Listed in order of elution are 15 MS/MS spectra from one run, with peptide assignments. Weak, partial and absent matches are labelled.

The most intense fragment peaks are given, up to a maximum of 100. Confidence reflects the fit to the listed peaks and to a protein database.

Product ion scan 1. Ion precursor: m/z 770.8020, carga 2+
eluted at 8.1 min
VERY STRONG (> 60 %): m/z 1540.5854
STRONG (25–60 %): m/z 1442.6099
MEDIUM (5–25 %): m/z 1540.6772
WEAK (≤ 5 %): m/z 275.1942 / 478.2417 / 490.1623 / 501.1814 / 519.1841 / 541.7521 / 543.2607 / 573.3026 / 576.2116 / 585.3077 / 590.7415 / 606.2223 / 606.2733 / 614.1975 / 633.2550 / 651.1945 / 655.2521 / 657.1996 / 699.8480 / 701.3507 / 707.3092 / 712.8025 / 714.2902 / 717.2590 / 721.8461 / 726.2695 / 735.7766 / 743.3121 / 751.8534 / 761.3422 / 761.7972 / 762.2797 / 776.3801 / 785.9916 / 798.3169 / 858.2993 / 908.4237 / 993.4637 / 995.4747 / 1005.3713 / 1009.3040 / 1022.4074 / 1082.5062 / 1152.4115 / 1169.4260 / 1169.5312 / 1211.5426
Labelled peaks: b5-H2O (501.1814); b5 (519.1841); y10-H3PO4²⁺ (541.7521); y5-H3PO4 (585.3077); y10²⁺ (590.7415); b6 (606.2223); y11-H3PO4²⁺ (606.2733); y11²⁺ (655.2521); y12-H2O²⁺ (726.2695); prec-H2O²⁺ (761.7972); prec-NH3²⁺ (762.2797); y6 (798.3169); b8 (858.2993); y9-H3PO4 (995.4747); y8-NH3 (1005.3713); y8 (1022.4074); y10-H3PO4 (1082.5062); b11-H3PO4 (1169.4260); y11-H3PO4 (1211.5426); prec (1540.5854)
Hits:
#1 AC[+57.0215]ESASHDNQS[+79.9663]VR: 90%
PTMs: carbamidomethylation on C2 and phosphorylation on S11 | Formula: C55H90N21O27PS | Protein: tRNA methyltransferase 10 homolog A (TRMT10A, Q8TBZ6)

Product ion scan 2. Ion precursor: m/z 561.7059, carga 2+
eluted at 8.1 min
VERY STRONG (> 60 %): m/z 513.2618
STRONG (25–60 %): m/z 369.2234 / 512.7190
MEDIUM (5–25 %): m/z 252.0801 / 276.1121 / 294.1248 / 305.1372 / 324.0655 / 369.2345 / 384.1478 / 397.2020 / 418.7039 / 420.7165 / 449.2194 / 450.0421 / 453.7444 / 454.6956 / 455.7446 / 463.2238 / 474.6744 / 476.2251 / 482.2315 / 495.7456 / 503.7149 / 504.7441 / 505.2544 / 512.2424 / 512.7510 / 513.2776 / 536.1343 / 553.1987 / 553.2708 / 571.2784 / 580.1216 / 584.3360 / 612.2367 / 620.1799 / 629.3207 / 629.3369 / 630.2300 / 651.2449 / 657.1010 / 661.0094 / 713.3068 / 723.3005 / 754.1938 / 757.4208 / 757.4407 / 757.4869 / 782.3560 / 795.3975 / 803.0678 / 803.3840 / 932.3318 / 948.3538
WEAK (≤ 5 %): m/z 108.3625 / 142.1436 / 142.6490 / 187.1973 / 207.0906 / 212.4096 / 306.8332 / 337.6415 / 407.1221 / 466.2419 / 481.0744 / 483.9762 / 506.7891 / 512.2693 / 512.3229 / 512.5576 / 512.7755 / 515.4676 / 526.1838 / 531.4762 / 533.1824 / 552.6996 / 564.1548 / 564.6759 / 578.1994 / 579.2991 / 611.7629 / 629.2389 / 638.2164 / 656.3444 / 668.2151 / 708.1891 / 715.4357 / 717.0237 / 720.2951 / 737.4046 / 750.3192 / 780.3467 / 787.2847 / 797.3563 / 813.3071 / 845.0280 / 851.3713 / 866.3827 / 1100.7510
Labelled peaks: b3-H2O (294.1248); y3 (369.2234); y7²⁺ (474.6744); prec-H3PO4²⁺ (512.7190); prec-H2O²⁺ (552.6996); prec-NH3²⁺ (553.1987); y5-H3PO4 (553.2708); internal HC[+57.0215]DS[+79.9663] (580.1216); y5 (651.2449); y6-H3PO4 (713.3068); b6 (754.1938); y7 (948.3538)
Hits:
#1 SSHC[+57.0215]DS[+79.9663]PPR: 95%
PTMs: carbamidomethylation on C4 and phosphorylation on S6 | Formula: C40H64N15O19PS | Protein: BCL2/adenovirus E1B 19 kDa protein-interacting protein 3 (BNIP3, Q12983)

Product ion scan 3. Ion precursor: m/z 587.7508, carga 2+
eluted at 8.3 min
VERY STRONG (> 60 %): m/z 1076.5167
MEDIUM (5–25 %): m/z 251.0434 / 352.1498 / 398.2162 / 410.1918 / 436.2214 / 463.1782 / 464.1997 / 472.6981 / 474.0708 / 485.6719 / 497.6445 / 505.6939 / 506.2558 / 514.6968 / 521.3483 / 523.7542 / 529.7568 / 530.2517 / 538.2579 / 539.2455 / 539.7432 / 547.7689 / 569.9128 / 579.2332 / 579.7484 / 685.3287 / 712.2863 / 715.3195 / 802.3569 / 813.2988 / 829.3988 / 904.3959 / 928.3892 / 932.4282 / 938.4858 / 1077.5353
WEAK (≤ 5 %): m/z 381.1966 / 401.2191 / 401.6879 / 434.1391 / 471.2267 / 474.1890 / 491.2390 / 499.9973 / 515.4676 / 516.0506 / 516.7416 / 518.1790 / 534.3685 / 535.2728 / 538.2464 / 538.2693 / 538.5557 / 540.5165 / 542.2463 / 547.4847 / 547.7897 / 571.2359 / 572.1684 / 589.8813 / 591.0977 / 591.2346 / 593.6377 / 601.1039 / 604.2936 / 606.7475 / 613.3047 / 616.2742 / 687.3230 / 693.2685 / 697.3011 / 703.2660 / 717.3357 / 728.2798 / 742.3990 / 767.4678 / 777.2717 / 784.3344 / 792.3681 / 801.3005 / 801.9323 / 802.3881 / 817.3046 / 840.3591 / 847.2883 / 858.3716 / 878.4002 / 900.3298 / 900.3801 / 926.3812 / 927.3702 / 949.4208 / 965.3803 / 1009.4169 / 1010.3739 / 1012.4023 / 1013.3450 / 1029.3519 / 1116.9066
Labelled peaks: y4 (491.2390); b8-H2O²⁺ (505.6939); b8²⁺ (514.6968); prec-NH3²⁺ (579.2332); b6-H3PO4 (715.3195); b7-H3PO4 (802.3569); b6 (813.2988); y7-H2O (840.3591); y7 (858.3716); b7 (900.3298); b8-H2O (1010.3739)
Hits:
#1 C[+57.0215]RS[+79.9663]SLESQK: 45%
#2 C[+57.0215]RSS[+79.9663]LESQK: 40%
The fragments leave the site open.
Protein: Isoform 3 of Ligand-dependent corepressor (LCOR, Q96JN0-3)

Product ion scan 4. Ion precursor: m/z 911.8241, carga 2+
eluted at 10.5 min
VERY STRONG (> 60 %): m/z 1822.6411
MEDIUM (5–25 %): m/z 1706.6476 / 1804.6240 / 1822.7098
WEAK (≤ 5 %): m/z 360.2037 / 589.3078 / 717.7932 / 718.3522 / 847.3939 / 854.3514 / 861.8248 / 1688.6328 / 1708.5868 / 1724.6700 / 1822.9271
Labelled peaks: y3 (360.2037); y5 (589.3078); y6 (718.3522); y7 (847.3939); y14 (1708.5868); prec (1822.6411)
Hits:
#1 GGASSS[+79.9663]C[+57.0215]C[+57.0215]EEEQTQGR: 35%
#2 GGASS[+79.9663]SC[+57.0215]C[+57.0215]EEEQTQGR: 30%
#3 GGAS[+79.9663]SSC[+57.0215]C[+57.0215]EEEQTQGR: 25%
The fragments leave the site open.
Protein: 18S rRNA aminocarboxypropyltransferase (TSR3, Q9UJK0)

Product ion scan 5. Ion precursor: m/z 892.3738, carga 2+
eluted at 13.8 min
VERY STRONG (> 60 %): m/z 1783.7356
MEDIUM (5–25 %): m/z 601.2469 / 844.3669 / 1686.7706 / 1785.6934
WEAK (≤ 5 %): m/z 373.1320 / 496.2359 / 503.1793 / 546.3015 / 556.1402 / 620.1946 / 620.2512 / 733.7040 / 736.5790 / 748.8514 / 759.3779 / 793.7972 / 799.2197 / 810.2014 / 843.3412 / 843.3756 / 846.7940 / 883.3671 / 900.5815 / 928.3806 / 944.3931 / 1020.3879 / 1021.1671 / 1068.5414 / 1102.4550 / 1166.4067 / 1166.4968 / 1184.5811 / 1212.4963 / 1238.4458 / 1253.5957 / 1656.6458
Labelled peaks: y4 (546.3015); b6-H3PO4 (601.2469); prec-H3PO4²⁺ (843.3756); prec-H2O²⁺ (883.3671); b9-H3PO4 (928.3806); y10 (1184.5811); b11 (1238.4458); y11-H2O (1253.5957); prec (1783.7356)
Hits:
#1 T[+79.9663]EDSSVPETPDNERK: 25%
#2 TEDSS[+79.9663]VPETPDNERK: 25%
#3 TEDSSVPET[+79.9663]PDNERK: 20%
#4 TEDS[+79.9663]SVPETPDNERK: 15%
The fragments leave the site open.
Protein: SWI/SNF-related matrix-associated actin-dependent regulator of chromatin subfamily A containing DEAD/H box 1 (SMARCAD1, Q9H4L7)

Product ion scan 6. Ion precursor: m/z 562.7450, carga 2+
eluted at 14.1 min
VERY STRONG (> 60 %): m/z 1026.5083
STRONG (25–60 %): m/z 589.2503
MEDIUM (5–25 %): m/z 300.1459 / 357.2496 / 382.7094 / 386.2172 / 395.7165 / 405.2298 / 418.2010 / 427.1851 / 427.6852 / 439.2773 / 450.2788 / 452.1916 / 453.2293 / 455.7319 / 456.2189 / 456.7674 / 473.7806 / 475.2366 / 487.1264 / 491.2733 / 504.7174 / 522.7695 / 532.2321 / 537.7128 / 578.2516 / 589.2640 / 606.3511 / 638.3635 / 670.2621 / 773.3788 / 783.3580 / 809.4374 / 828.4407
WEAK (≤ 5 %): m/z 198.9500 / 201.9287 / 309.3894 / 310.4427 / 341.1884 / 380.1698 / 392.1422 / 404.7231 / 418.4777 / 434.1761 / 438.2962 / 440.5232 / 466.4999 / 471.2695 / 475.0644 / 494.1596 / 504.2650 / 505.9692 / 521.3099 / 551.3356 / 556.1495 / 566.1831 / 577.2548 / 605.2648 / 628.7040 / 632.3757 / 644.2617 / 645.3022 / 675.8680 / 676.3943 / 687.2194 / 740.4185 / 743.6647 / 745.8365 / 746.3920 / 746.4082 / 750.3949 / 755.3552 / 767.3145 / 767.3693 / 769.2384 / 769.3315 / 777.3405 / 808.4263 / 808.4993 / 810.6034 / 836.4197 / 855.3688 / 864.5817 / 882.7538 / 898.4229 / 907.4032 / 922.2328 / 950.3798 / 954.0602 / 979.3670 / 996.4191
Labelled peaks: y3 (357.2496); y8-H3PO4²⁺ (404.7231); b4 (487.1264); y5 (551.3356); b5-H2O (556.1495); y6 (638.3635); b7-H3PO4 (670.2621); b8-H3PO4 (767.3145); y8-H3PO4 (808.4263)
Hits:
#1 SMS[+79.9663]TSGHPIK: 45%
#2 S[+79.9663]MSTSGHPIK: 30%
#3 SMST[+79.9663]SGHPIK: 10%
The fragments leave the site open.
Protein: Serine/threonine-protein kinase MARK1 (MARK1, Q9P0L2)

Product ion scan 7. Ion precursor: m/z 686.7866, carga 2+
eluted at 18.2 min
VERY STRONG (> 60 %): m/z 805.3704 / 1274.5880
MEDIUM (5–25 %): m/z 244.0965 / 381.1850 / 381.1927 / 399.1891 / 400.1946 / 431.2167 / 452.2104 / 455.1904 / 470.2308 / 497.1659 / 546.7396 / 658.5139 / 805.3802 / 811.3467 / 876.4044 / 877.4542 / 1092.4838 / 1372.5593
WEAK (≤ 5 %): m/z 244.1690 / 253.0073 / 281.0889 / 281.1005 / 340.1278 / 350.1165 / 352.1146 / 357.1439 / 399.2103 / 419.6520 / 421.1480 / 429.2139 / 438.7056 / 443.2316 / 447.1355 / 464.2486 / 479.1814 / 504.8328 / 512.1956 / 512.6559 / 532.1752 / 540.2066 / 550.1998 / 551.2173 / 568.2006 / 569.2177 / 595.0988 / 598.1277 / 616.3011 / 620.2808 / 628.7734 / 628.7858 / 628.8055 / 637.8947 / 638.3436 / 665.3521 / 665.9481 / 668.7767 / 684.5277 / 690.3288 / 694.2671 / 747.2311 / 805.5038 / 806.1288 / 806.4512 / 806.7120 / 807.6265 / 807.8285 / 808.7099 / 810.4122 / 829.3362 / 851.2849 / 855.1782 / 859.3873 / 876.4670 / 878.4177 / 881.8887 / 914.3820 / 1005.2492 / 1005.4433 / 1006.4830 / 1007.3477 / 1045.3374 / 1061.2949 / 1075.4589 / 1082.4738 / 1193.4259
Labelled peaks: b2 (281.0889); a3 (340.1278); b3-H2O (350.1165); b4-H3PO4 (399.1891); y8²⁺ (438.7056); y4 (464.2486); b5-H3PO4 (470.2308); b4 (497.1659); a5 (540.2066); y10²⁺ (546.7396); b5-H2O (550.1998); b5 (568.2006); y7 (805.3704); b8-H3PO4 (811.3467); y8-NH3 (859.3873); y8 (876.4044); y9 (1005.4433); y10-NH3 (1075.4589); y10 (1092.4838); prec (1372.5593)
Hits:
#1 S[+79.9663]LSEAPEDTSTR: 90%
PTMs: phosphorylation on S1 | Formula: C51H86N15O27P | Protein: Eukaryotic translation initiation factor 2D (EIF2D, P41214)

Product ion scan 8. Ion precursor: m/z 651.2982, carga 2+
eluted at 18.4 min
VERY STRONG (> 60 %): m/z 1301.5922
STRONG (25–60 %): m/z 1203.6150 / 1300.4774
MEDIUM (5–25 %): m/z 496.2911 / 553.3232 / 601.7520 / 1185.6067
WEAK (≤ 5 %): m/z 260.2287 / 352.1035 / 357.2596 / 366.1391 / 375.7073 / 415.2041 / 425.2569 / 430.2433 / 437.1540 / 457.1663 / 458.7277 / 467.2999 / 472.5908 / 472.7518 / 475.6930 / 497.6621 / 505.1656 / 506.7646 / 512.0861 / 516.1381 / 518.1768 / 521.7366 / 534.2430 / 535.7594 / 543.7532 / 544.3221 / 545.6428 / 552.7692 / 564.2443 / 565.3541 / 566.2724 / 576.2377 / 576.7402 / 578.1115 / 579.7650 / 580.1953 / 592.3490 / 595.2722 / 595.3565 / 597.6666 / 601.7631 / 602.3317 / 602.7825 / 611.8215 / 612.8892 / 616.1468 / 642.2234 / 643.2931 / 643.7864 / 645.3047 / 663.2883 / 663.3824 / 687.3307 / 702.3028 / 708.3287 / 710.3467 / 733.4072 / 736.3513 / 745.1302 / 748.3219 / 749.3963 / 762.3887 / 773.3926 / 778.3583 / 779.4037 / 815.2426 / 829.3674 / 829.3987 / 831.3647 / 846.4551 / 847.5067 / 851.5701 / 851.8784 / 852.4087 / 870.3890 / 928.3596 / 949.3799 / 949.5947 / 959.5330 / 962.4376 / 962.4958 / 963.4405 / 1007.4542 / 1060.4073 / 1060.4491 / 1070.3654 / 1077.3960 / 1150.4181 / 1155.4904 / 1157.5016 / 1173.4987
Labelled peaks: b4-H3PO4 (425.2569); b5-H3PO4 (496.2911); y6 (708.3287); b7 (778.3583); y8-H2O (928.3596); y9-H3PO4 (962.4376); y9 (1060.4073); b10 (1155.4904); y10 (1173.4987); prec (1301.5922)
Hits:
#1 KINS[+79.9663]APSS[+79.9663]PIK: 80%
#2 KINS[+79.9663]APS[+79.9663]SPIK: 5%
The fragments leave the site open.
Protein: Transcription factor E2F8 (E2F8, A0AVK6)

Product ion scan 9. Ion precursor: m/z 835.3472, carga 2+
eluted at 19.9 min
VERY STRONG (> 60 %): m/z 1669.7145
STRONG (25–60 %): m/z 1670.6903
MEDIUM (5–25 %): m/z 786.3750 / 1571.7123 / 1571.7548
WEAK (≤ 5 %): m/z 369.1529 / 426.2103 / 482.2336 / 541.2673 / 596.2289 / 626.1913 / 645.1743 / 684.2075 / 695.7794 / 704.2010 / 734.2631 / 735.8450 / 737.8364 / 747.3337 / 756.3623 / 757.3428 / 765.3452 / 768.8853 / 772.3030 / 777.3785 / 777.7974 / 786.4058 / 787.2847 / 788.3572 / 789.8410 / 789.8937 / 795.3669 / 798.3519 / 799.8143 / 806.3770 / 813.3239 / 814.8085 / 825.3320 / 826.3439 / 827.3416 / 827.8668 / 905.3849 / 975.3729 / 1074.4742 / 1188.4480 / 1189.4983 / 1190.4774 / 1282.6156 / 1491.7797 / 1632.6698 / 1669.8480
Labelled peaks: b4 (369.1529); b5 (482.2336); y5 (596.2289); prec-H3PO4²⁺ (786.3750); y7-H2O (788.3572); y7 (806.3770); prec-H2O²⁺ (826.3439); b10 (1074.4742); y10 (1188.4480); b11 (1189.4983)
Hits:
#1 GHSSLTNS[+79.9663]PLDSSC[+57.0215]K: 80%
#2 GHSSLT[+79.9663]NSPLDSSC[+57.0215]K: 5%
The fragments leave the site open.
Protein: Nuclear receptor coactivator 3 (NCOA3, Q9Y6Q9)

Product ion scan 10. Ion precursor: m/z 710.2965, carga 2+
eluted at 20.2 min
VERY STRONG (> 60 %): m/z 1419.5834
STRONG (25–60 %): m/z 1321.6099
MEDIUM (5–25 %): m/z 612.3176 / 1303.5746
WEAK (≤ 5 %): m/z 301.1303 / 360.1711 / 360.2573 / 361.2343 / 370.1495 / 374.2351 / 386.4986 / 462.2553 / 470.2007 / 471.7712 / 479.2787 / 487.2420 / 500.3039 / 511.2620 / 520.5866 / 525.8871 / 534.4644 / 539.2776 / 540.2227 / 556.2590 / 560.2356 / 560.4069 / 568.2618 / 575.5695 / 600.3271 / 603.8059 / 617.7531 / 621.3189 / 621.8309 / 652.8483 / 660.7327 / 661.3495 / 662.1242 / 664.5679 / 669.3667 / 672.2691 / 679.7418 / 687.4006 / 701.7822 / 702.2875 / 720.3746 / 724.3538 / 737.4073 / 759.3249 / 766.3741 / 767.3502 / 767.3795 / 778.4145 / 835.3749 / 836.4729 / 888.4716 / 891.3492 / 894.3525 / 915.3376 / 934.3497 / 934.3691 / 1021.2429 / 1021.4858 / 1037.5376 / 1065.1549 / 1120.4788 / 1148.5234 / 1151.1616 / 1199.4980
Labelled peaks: b2 (301.1303); a3 (360.1711); b3-H2O (370.1495); b4-NH3 (470.2007); y5-H3PO4 (500.3039); b5-H3PO4 (556.2590); y10²⁺ (560.2356); y11-H3PO4²⁺ (568.2618); prec-NH3²⁺ (701.7822); b7-H3PO4 (724.3538); y7 (766.3741); y8-H3PO4 (835.3749); b8-H3PO4 (891.3492); y8-H2O (915.3376); y10-H3PO4 (1021.4858); prec (1419.5834)
Hits:
#1 WNSVS[+79.9663]PAS[+79.9663]AGKR: 85%
#2 WNS[+79.9663]VSPAS[+79.9663]AGKR: 5%
The fragments leave the site open.
PTMs: phosphorylation on S5 and phosphorylation on S8 | Formula: C54H88N18O23P2 | Protein: Protein LYRIC (MTDH, Q86UE4)

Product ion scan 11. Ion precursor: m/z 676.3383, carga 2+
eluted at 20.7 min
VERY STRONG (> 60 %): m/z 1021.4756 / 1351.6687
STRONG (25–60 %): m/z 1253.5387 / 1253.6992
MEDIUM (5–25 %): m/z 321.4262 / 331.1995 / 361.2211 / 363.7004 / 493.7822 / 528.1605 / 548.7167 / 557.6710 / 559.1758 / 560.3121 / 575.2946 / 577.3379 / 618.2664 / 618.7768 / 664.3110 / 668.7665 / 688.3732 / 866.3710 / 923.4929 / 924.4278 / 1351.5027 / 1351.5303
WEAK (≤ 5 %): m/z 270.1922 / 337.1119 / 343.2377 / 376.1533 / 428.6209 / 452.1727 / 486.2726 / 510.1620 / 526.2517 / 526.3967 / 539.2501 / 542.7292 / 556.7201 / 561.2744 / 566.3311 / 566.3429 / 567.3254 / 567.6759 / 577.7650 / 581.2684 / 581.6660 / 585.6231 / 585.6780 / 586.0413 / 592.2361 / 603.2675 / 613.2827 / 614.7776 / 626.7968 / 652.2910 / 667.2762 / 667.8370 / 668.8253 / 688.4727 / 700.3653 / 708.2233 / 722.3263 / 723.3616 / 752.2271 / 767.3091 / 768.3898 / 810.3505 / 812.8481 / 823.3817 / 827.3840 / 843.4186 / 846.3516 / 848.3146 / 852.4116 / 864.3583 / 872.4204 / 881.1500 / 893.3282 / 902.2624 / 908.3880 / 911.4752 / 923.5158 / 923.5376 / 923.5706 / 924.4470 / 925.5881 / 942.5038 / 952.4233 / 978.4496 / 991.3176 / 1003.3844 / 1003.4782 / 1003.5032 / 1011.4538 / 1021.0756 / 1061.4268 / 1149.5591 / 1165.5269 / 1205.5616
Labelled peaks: b3 (331.1995); y3 (343.2377); internal KPPY (486.2726); y6-H3PO4 (566.3311); y10²⁺ (575.2946); y6 (664.3110); prec-NH3²⁺ (667.8370); b6 (688.3732); b7-NH3 (768.3898); y7-NH3 (810.3505); y7 (827.3840); b9-H3PO4 (911.4752); y9-H3PO4 (923.4929); y8 (924.4278); y9-H2O (1003.4782); y9 (1021.4756); y10 (1149.5591); b11 (1205.5616); prec (1351.6687)
Hits:
#1 TTKPPYPGS[+79.9663]PVK: 99%
PTMs: phosphorylation on S9 | Formula: C59H95N14O20P | Protein: MAP7 domain-containing protein 2 (MAP7D2, Q96T17)

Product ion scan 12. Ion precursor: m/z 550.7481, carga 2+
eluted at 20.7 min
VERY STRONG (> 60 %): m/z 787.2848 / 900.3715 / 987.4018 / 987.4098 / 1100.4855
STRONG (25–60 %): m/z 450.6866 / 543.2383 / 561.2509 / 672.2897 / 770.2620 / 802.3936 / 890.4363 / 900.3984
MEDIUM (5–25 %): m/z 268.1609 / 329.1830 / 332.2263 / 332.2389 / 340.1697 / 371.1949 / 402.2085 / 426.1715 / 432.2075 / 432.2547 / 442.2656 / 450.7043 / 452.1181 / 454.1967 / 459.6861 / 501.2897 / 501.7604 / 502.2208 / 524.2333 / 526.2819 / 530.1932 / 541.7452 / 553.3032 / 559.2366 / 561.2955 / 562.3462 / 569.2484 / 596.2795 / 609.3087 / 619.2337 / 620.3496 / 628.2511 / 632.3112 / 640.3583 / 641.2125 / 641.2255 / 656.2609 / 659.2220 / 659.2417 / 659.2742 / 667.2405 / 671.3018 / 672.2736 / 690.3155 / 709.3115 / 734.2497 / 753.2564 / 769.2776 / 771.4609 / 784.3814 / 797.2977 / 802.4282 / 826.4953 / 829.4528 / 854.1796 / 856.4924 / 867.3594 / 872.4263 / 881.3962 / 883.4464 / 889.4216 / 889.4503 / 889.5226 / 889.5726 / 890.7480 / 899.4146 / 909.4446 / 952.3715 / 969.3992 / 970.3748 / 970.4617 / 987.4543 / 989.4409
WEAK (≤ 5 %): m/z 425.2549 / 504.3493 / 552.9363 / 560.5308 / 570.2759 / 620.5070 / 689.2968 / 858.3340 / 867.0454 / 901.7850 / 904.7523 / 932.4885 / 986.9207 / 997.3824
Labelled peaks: internal SLQ (329.1830); internal LQE (371.1949); y4-H3PO4 (432.2075); b4 (442.2656); y7²⁺ (450.6866); prec-H3PO4²⁺ (501.7604); prec-H2O²⁺ (541.7452); b5-H2O (553.3032); y5-H3PO4 (561.2509); y5-H2O (641.2125); y5 (659.2220); y6-H2O (769.2776); y6-NH3 (770.2620); y6 (787.2848); y7-H3PO4 (802.3936); y8-H3PO4 (889.4216); y7 (900.3715); y8-H2O (969.3992); y8-NH3 (970.3748); y8 (987.4018); prec (1100.4855)
Hits:
#1 LSLQESES[+79.9663]K: 85%
#2 LSLQES[+79.9663]ESK: 10%
The fragments leave the site open.
PTMs: phosphorylation on S8 | Formula: C42H74N11O21P | Protein: Bromodomain adjacent to zinc finger domain protein 1A (BAZ1A, Q9NRL2)

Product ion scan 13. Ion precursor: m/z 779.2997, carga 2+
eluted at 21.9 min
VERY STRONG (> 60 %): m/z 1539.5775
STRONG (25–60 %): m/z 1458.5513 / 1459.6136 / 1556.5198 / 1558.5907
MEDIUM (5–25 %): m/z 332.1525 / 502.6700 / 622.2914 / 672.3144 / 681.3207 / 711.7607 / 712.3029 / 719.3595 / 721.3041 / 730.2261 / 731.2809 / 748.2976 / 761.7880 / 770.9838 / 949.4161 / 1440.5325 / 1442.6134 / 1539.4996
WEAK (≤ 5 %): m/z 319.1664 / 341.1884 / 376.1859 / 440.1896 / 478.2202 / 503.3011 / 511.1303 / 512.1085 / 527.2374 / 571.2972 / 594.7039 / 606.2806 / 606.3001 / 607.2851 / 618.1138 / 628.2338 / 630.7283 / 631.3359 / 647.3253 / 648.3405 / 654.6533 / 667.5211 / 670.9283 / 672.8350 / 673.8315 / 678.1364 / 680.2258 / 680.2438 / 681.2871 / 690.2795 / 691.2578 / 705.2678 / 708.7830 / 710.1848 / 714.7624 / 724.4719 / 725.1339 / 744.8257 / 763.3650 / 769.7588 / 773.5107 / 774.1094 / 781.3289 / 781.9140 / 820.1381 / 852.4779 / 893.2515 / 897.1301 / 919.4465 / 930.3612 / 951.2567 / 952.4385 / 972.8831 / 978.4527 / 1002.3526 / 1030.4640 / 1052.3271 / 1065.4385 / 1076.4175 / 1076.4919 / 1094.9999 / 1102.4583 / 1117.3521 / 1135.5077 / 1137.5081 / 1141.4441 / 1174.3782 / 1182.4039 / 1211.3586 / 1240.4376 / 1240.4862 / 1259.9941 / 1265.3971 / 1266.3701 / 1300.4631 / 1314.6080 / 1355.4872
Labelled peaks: y3 (319.1664); y4 (376.1859); y7 (647.3253); y13²⁺ (714.7624); b7-H2O (893.2515); y10-H3PO4 (978.4527); y10 (1076.4175); b11-H3PO4 (1141.4441); b10 (1182.4039); y12 (1300.4631)
Hits:
#1 EKGS[+79.9663]FS[+79.9663]DTGLGDGK: 85%
PTMs: phosphorylation on S4 and phosphorylation on S6 | Formula: C58H94N16O30P2 | Protein: Thyroid hormone receptor-associated protein 3 (THRAP3, Q9Y2W1)

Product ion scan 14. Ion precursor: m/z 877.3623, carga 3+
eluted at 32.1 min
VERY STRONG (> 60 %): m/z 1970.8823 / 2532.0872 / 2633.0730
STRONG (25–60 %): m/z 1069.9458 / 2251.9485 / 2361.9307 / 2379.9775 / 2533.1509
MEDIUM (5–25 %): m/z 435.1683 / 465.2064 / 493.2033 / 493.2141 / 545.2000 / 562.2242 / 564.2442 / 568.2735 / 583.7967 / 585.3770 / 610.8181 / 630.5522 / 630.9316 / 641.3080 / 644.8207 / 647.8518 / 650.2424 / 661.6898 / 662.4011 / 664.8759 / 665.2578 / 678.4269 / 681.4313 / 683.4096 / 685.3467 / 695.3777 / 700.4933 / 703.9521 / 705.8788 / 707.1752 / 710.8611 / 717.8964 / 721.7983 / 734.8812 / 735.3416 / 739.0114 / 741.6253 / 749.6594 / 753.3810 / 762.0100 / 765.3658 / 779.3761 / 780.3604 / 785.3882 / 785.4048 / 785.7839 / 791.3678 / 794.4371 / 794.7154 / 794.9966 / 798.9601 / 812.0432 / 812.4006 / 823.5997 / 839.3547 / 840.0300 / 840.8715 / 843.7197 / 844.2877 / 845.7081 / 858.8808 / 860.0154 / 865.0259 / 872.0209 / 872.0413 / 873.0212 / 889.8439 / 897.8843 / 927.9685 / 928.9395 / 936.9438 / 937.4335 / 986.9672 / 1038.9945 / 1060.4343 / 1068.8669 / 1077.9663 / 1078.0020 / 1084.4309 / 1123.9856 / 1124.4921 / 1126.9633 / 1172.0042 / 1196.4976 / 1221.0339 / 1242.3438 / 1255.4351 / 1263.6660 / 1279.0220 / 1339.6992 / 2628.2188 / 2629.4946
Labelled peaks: b4 (493.2033); b5-H3PO4 (562.2242); y12²⁺ (695.3777); b7 (844.2877); y17-H3PO4²⁺ (936.9438); y18-H2O²⁺ (1060.4343); y17 (1970.8823); y19 (2251.9485); y20-H2O (2361.9307); y20 (2379.9775)
Hits:
#1 SYQNS[+79.9663]PSS[+79.9663]DDGIRPLPEYSTEK: 50%
#2 SYQNS[+79.9663]PS[+79.9663]SDDGIRPLPEYSTEK: 25%
The fragments leave the site open.

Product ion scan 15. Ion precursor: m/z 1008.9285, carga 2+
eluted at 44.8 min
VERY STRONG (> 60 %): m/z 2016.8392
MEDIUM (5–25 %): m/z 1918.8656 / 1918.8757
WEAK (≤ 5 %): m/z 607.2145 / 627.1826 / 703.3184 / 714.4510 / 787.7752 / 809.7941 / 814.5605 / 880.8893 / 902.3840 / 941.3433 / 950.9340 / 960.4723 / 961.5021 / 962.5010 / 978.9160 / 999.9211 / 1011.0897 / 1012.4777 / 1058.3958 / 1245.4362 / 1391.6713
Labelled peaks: y16-H3PO4²⁺ (880.8893); y8 (961.5021); prec-H2O²⁺ (999.9211); y12 (1391.6713); prec (2016.8392)
Hits:
#1 GTGQS[+79.9663]DDSDIWDDTALIK: 45%
#2 GT[+79.9663]GQSDDSDIWDDTALIK: 10%
The fragments leave the site open.

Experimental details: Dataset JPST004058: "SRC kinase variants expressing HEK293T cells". Species of origin: Homo sapiens. Conditions of this sample: strain: HEK293T; material: cell lysate; extract: TiO2 phosphopeptide enrichment; genotype: GFP only (control). Digested with trypsin.